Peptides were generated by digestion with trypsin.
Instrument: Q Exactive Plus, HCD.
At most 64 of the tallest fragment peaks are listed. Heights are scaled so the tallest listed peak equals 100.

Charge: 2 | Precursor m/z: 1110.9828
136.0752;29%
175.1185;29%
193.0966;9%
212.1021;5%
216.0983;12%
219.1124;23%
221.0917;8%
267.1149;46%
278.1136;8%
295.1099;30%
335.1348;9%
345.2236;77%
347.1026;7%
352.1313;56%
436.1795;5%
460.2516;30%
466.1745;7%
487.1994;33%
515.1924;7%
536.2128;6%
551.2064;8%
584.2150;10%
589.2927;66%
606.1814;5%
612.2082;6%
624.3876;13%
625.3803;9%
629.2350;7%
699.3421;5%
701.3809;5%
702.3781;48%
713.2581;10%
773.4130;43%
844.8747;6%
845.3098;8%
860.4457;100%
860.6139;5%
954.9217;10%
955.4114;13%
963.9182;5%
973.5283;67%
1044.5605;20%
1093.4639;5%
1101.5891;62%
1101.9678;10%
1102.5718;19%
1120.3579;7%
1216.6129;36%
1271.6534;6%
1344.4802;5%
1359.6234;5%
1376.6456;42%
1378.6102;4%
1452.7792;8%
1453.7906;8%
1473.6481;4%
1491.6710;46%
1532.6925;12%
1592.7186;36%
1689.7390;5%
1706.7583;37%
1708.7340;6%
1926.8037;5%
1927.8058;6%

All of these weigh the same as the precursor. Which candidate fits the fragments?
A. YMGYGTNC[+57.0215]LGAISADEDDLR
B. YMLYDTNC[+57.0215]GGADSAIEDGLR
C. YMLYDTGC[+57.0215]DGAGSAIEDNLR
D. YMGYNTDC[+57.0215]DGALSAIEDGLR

It is D, YMGYNTDC[+57.0215]DGALSAIEDGLR.

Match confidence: confident
What each peak is:
136.08 Imm-Y
175.12 y1
193.10 int GY-CO
216.10 int NT
221.09 int GY
267.11 a2
278.11 int YN
295.11 b2
335.13 int GYN
345.22 y3
352.13 b3
436.18 int GYNT
460.25 y4
466.17 int MGYN
487.20 a4
515.19 b4
589.29 y5
612.21 b5-NH3
629.24 b5
702.38 y6
713.26 b6-NH3
773.41 y7
844.87 y16-H2O^2
845.31 b7
860.45 y8
954.92 y18-H2O^2
955.41 y18-NH3^2
963.92 y18^2
973.53 y9
1044.56 y10
1101.59 y11
1101.97 p-H2O^2
1120.36 b9
1216.61 y12
1344.48 b12-NH3
1359.62 y13-NH3
1376.65 y13
1473.65 y14-H2O
1491.67 y14
1592.72 y15
1689.74 y16-NH3
1706.76 y16